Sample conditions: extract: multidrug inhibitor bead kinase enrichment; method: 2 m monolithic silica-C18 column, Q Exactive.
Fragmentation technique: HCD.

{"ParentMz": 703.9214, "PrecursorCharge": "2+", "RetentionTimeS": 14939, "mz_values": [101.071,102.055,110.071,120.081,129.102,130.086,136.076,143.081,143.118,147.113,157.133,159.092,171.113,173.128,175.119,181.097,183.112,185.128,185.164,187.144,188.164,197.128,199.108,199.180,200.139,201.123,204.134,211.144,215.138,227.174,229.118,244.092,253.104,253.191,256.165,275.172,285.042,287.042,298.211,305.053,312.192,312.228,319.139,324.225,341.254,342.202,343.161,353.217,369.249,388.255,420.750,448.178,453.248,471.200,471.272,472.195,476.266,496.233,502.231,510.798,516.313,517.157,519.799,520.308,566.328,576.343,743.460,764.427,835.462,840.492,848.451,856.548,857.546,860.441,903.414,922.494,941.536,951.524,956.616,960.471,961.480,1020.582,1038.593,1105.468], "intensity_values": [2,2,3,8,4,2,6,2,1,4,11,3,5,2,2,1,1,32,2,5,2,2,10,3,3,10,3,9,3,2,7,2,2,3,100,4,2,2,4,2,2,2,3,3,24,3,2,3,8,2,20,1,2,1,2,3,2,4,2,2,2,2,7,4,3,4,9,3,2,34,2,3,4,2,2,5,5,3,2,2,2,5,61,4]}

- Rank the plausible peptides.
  {"LAALPTPGGIQIAGK": "99%"}

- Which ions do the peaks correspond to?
  - Q immonium, 101.071
- y1-H2O, 129.102
- y1-NH3, 130.086
- int AA, 143.081
- int GI-CO, 143.118
- y1, 147.113
- a2, 157.133
- int GI, 171.113
- int PT-H2O, 181.097
- b2, 185.128
- int PT, 199.108
- y2, 204.134
- int LP, 211.144
- b3, 256.165
- y3, 275.172
- int LPT, 312.192
- a4, 341.254
- int AALP, 353.217
- b4, 369.249
- y4, 388.255
- y9++, 420.750
- int PGGIQ, 453.248
- y10++, 471.272
- y11-H2O++, 510.798
- y5, 516.313
- y11++, 519.799
- int PGGIQI, 566.328
- y12++, 576.343
- y9, 840.492
- y10, 941.536
- y11-H2O, 1020.582
- y11, 1038.593

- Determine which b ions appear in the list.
  b2, b3 and b4.

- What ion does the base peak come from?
  At m/z 256.165: b3, corresponding to the first 3 residues (LAA), charge 1+.

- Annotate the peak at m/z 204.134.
  The signal at m/z 204.134 corresponds to y2, namely the last 2 residues (GK), charge 1+.

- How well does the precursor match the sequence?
  By calculation the m/z is 703.9219, which means an error of -0.7 ppm.